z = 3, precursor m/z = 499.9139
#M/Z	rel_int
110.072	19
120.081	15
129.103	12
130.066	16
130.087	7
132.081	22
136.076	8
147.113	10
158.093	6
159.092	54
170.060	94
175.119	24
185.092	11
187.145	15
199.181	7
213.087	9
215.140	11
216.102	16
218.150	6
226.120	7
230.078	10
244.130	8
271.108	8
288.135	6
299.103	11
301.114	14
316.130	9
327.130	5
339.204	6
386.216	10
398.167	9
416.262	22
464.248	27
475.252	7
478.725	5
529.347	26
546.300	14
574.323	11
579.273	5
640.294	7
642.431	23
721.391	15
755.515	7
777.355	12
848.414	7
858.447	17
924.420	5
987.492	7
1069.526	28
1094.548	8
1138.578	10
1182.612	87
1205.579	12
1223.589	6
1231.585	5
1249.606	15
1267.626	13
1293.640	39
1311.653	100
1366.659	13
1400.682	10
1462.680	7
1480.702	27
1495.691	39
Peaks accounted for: 110.072 is imm. H | 858.447 is y7 | 721.391 is y6 | 120.081 is imm. F | 129.103 is y1-H2O | 777.355 is b7 | 574.323 is y5 | 185.092 is a2 | 1400.682 is y12 | 147.113 is y1 | 213.087 is b2 | 398.167 is b4 | 475.252 is y4 | 130.087 is y1-NH3 | 987.492 is y8 | 640.294 is b6 | 218.150 is y2 | 924.420 is b8 | 327.130 is b3
ID: PDNAIEHFVEQAK (99%)
Chemical formula: C66H100N18O22
Theoretical neutral mass: 1496.7260 Da
Matched intensity: 18%
Taxon: Sordaria macrospora
Precursor neutral mass: 1496.720 Da
Specificity: one end was not made by the enzyme

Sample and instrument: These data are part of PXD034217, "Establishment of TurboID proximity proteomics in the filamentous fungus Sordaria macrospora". Sample organism: Sordaria macrospora. Recorded for this sample: material: mycelium; medium: Sordaria Westergaard's medium with 50 nM biotin and 40 mg/L arginine; time: 4 days growth; treatment: biotin boost 10 µM, 30 min; extract: biotin affinity purification (Strep-Tactin). Enzyme: trypsin. Source instrument: Q Exactive HF. Processing: isotope clusters collapsed and converted to charge 1; other peaks left as measured.